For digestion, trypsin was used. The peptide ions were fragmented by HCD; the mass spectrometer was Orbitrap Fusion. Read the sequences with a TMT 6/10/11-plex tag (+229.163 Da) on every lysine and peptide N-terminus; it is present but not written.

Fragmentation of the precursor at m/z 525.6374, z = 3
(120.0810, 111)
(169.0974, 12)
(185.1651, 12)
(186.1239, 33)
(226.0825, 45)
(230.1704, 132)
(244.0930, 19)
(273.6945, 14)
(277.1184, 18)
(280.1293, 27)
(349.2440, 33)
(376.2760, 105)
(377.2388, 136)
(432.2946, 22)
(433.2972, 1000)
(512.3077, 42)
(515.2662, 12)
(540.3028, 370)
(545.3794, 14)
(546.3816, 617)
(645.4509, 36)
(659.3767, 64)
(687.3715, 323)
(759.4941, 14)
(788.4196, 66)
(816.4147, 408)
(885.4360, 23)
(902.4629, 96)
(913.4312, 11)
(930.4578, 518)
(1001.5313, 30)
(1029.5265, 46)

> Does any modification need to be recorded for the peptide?
None to report.

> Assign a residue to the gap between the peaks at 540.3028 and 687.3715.
Here the gap is 147.0687, a match for phenylalanine (F) with its residue mass of 147.0684.

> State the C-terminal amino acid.
It is lysine (K).

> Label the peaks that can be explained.
y1 376.2760
y2 433.2972
y3 546.3816
y3^2 273.6945
y4 645.4509
y5 759.4941
b1 377.2388
b2 540.3028
b3 687.3715
b4 816.4147
b5 930.4578
b6 1029.5265
b5-NH3 913.4312
a1 349.2440
a2 512.3077
a3 659.3767
a4 788.4196
a5 902.4629
a6 1001.5313
int(EN-H2O) 226.0825
int(EN) 244.0930
int(FE) 277.1184
F immonium 120.0810
cleaved tag 230.1704

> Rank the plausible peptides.
FYFENVLGK
Posterior probability: 0.99

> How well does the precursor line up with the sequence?
With a calculated m/z of 525.6376, the error comes to -0.4 ppm.

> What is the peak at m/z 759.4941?
m/z 759.4941: y5, the last 5 residues (NVLGK), charge 1+.

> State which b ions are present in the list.
b1, b2, b3, b4, b5 and b6.